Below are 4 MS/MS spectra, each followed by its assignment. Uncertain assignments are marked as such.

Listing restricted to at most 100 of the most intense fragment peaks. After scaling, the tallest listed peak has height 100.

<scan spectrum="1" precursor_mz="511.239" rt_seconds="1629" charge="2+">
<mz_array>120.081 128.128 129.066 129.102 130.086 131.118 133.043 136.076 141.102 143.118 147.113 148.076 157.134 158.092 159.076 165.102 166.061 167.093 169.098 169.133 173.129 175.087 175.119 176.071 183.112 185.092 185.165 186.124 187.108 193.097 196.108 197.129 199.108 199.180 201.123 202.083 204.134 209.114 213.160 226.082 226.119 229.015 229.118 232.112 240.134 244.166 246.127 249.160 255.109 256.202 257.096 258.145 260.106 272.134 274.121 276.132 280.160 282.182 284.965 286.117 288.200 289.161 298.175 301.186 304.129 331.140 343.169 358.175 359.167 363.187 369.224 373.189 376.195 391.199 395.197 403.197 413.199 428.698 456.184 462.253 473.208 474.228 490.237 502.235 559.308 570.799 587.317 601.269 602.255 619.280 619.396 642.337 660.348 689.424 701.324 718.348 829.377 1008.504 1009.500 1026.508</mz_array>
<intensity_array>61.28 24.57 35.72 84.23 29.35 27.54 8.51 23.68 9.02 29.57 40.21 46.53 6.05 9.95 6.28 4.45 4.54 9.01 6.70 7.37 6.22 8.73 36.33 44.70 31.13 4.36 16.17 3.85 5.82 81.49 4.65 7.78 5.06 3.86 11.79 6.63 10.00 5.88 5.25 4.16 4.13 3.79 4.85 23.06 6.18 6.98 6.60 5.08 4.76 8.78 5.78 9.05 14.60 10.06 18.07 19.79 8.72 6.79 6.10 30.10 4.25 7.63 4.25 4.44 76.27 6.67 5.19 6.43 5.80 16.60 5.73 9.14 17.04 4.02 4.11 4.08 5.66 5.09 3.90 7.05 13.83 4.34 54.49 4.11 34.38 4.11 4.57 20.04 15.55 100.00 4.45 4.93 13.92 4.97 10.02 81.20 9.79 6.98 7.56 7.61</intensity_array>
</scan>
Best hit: (fo)-FQVENSNR, probability 0.90
PTMs: formylation on the N-terminus
Calculated mass: 1020.4625 Da
Ions assigned:
120.081 → immonium F
148.076 → a1
158.092 → y1-NH3
175.119 → y1
176.071 → b1
201.123 → internal VE-CO
202.083 → internal NS
229.118 → internal VE
272.134 → y2-NH3
276.132 → a2
286.117 → b2-H2O
289.161 → y2
304.129 → b2
359.167 → y3-NH3
376.195 → y3
403.197 → b3
473.208 → y4-NH3
490.237 → y4
502.235 → parent-H2O++
601.269 → y5-H2O
602.255 → y5-NH3
619.280 → y5
701.324 → y6-NH3
718.348 → y6
829.377 → y7-NH3

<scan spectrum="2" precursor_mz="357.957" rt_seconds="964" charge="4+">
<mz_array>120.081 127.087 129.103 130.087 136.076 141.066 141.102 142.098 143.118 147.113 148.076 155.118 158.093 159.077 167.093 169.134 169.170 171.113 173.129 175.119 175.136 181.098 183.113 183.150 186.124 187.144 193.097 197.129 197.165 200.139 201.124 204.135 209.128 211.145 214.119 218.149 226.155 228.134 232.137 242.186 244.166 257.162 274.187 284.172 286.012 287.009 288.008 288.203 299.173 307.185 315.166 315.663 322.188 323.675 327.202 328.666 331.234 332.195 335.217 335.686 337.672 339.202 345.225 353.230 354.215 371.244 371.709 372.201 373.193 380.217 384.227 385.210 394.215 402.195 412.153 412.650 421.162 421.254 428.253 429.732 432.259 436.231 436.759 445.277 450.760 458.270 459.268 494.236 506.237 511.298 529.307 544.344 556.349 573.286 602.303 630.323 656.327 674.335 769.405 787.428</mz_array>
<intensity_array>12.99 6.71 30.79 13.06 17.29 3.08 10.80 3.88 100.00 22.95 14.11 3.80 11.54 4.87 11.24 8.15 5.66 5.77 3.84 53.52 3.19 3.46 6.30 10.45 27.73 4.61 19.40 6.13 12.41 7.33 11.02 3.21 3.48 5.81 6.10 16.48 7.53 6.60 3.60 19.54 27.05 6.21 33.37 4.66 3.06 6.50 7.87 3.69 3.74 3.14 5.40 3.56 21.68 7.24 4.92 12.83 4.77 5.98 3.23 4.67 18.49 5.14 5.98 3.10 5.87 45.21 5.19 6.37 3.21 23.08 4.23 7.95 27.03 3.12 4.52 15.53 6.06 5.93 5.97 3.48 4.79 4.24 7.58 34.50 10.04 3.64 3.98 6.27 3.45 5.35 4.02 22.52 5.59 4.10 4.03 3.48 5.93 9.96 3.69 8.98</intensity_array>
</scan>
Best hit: (cam)-IQHHTLLASPVR, probability 0.85
PTMs: carbamidomethylation on the N-terminus
Calculated mass: 1427.7997 Da
Ions assigned:
143.118 → a1
158.093 → y1-NH3
171.113 → b1
175.119 → y1
186.124 → y3++
257.162 → y2-NH3
274.187 → y2
299.173 → b2
328.666 → b5-H2O++
337.672 → b5++
353.230 → y3-H2O
354.215 → y3-NH3
371.244 → y3
385.210 → b6-H2O++
394.215 → b6++
436.231 → b3
450.760 → b7++
458.270 → y4
511.298 → y5-H2O
529.307 → y5
573.286 → b4
656.327 → b5-H2O
674.335 → b5
769.405 → b6-H2O
787.428 → b6

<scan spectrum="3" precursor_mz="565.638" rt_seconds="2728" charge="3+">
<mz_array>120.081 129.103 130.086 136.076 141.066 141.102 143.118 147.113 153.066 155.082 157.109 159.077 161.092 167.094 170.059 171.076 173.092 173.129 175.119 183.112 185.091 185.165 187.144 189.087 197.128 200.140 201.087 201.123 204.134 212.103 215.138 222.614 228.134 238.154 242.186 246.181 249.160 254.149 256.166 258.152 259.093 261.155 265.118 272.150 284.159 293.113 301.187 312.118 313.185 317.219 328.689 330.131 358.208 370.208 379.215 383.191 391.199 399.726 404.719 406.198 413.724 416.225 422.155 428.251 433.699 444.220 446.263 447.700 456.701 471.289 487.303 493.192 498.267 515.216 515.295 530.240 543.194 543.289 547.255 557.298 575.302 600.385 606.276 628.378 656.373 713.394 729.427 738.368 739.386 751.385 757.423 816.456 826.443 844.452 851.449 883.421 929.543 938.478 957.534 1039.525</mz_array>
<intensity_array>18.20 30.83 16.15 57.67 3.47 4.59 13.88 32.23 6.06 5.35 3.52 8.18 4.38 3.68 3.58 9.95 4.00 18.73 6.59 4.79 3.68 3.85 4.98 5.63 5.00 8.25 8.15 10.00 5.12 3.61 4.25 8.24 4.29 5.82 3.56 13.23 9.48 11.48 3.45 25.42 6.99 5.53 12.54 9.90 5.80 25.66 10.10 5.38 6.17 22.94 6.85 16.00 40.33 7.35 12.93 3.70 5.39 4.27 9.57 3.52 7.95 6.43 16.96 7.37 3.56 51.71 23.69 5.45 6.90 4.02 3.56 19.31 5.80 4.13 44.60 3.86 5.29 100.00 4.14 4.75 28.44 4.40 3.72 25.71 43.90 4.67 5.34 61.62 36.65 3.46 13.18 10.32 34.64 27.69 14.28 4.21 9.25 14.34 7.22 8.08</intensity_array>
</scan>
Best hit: RTE(cam)VLTSLYEEAVK, probability 0.75; alternatively (cam)-RTEVLTSLYEEAVK, probability 0.10
Ions assigned (first sequence):
129.103 → y1-H2O
130.086 → y1-NH3
136.076 → immonium Y
147.113 → y1
161.092 → internal TS-CO
171.076 → internal TS-H2O
173.092 → internal EA-CO
173.129 → internal SL-CO
183.112 → internal SL-H2O
187.144 → internal LT-CO
189.087 → internal TS
197.128 → internal LT-H2O
201.087 → internal EA
201.123 → internal SL
215.138 → internal LT
222.614 → b3++
246.181 → y2
258.152 → b2
259.093 → internal EE
265.118 → internal YE-CO
272.150 → b4++
293.113 → internal YE
312.118 → internal EEA-H2O
317.219 → y3
328.689 → b5++
330.131 → internal EEA
370.208 → b6-H2O++
379.215 → b6++
406.198 → internal LYE
413.724 → b7-H2O++
416.225 → a3
422.155 → internal YEE
428.251 → y4-H2O
444.220 → b3
446.263 → y4
493.192 → internal YEEA
515.295 → a4
543.289 → b4
557.298 → y5-H2O
575.302 → y5
628.378 → a5
656.373 → b5
729.427 → a6
738.368 → y6
757.423 → b6
816.456 → a7
826.443 → b7-H2O
844.452 → b7
851.449 → y7
929.543 → a8
938.478 → y8
957.534 → b8
1039.525 → y9

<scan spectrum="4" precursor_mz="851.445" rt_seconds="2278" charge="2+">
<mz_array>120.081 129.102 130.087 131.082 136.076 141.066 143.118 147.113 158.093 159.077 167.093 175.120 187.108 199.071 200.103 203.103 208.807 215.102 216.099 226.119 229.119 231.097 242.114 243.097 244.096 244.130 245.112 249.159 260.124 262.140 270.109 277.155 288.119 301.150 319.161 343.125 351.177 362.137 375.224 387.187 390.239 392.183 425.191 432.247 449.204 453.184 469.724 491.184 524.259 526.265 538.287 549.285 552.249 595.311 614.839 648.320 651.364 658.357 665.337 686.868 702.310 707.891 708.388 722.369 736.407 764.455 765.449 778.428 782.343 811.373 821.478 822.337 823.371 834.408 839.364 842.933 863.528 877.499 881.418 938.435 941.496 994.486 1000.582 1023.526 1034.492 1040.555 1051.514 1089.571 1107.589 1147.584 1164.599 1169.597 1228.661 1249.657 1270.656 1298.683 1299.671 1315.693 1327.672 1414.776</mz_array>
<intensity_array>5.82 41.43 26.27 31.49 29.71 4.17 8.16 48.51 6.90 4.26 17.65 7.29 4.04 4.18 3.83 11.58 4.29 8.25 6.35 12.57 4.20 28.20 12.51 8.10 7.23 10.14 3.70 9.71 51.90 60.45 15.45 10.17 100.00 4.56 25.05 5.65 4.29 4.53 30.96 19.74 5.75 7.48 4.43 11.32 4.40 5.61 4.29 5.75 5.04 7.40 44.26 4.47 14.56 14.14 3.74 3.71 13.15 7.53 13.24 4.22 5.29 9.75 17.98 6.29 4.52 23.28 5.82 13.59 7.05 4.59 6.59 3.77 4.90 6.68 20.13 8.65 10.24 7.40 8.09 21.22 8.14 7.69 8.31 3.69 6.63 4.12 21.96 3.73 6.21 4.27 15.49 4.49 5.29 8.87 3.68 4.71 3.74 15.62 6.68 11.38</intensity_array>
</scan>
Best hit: (cam)-TEVSNNHVLIYLDK, probability 0.80; alternatively TE(cam)VSNNHVLIYLDK, probability 0.05
Ions assigned (first sequence):
129.102 → y1-H2O
130.087 → y1-NH3
131.082 → a1
136.076 → immonium Y
147.113 → y1
159.077 → b1
187.108 → internal VS
229.119 → internal EV
244.130 → y2-H2O
245.112 → y2-NH3
249.159 → internal IY-CO
260.124 → a2
262.140 → y2
270.109 → b2-H2O
277.155 → internal IY
288.119 → b2
301.150 → internal VSN
351.177 → internal NHV
375.224 → y3
387.187 → b3
390.239 → internal LIY
392.183 → internal YLD
453.184 → internal SNNH
469.724 → b8++
526.265 → b9++
538.287 → y4
614.839 → y10++
651.364 → y5
658.357 → y11++
702.310 → b6
707.891 → y12++
764.455 → y6
811.373 → a7
822.337 → b7-NH3
839.364 → b7
842.933 → parent-NH3++
863.528 → y7
938.435 → b8
1000.582 → y8
1023.526 → a9
1034.492 → b9-NH3
1051.514 → b9
1147.584 → b10-NH3
1164.599 → b10
1228.661 → y10
1298.683 → y11-NH3
1299.671 → a11
1315.693 → y11
1327.672 → b11
1414.776 → y12

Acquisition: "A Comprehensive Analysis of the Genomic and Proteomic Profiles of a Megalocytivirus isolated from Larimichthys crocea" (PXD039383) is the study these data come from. Biological source: Megalocytivirus sp. Genome sequencing and label-free proteomics of a megalocytivirus strain isolated from large yellow croaker, aimed at cataloguing the viral proteins. One run analyses the supernatant of virus-infected MFF-1 cells and one analyses sucrose-gradient purified virions. Recorded for this sample: strain: FD201807; material: supernatant of virus-infected cells; genome: OQ475017. Proteolytic enzyme: trypsin. MS2 spectra: HCD, acquired on Q Exactive HF.